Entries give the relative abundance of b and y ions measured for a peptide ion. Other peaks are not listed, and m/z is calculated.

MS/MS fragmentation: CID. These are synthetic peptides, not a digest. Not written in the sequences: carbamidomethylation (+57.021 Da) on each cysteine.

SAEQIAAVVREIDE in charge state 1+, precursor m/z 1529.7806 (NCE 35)
mz=671.336 int=1 <b7+>
mz=770.404 int=2 <b8+>
mz=1025.574 int=3 <b10+>
mz=1114.610 int=1 <y10+>
mz=1154.616 int=5 <b11+>
mz=1242.669 int=7 <y11+>
mz=1267.700 int=2 <b12+>
mz=1371.711 int=2 <y12+>
mz=1382.727 int=100 <b13+>

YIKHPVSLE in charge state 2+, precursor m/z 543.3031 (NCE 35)
mz=261.145 int=13 <y2+>
mz=277.155 int=21 <b2+>
mz=348.177 int=13 <y3+>
mz=369.719 int=6 <b6++>
mz=405.250 int=14 <b3+>
mz=413.235 int=10 <b7++>
mz=447.245 int=10 <y4+>
mz=461.771 int=15 <y8++>
mz=469.777 int=90 <b8++>
mz=639.361 int=2 <b5+>
mz=681.357 int=21 <y6+>
mz=738.430 int=58 <b6+>
mz=809.452 int=100 <y7+>
mz=825.462 int=12 <b7+>
mz=922.536 int=5 <y8+>
mz=938.546 int=12 <b8+>

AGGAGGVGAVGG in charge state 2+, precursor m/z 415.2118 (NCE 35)
mz=129.066 int=6 <b2+>
mz=133.061 int=17 <y2+>
mz=186.087 int=3 <b3+>
mz=232.129 int=16 <y3+>
mz=257.124 int=8 <b4+>
mz=303.166 int=18 <y4+>
mz=314.146 int=9 <b5+>
mz=360.188 int=70 <y5+>
mz=371.167 int=35 <b6+>
mz=459.256 int=22 <y6+>
mz=470.236 int=74 <b7+>
mz=516.278 int=14 <y7+>
mz=527.257 int=28 <b8+>
mz=573.299 int=18 <y8+>
mz=598.294 int=30 <b9+>
mz=644.336 int=4 <y9+>
mz=697.363 int=100 <b10+>
mz=701.358 int=1 <y10+>
mz=754.384 int=9 <b11+>

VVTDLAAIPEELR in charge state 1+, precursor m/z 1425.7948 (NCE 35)
mz=643.341 int=8 <y5+>
mz=670.377 int=3 <b7+>
mz=756.425 int=3 <y6+>
mz=783.461 int=1 <b8+>
mz=827.462 int=3 <y7+>
mz=898.499 int=4 <y8+>
mz=1011.583 int=100 <y9+>
mz=1126.610 int=4 <y10+>
mz=1227.658 int=1 <y11+>

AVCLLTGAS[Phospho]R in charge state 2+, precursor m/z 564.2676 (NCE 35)
mz=171.113 int=3 <b2+>
mz=175.119 int=3 <y1+>
mz=331.143 int=28 <b3+>
mz=342.117 int=11 <y2+>
mz=399.199 int=3 <y7++>
mz=413.154 int=7 <y3+>
mz=444.228 int=32 <b4+>
mz=470.176 int=99 <y4+>
mz=479.215 int=100 <y8++>
mz=528.749 int=5 <y9++>
mz=557.312 int=32 <b5+>
mz=571.224 int=23 <y5+>
mz=658.359 int=62 <b6+>
mz=684.308 int=40 <y6+>
mz=715.381 int=7 <b7+>
mz=786.418 int=12 <b8+>
mz=797.392 int=36 <y7+>
mz=953.416 int=3 <b9+>
mz=957.422 int=16 <y8+>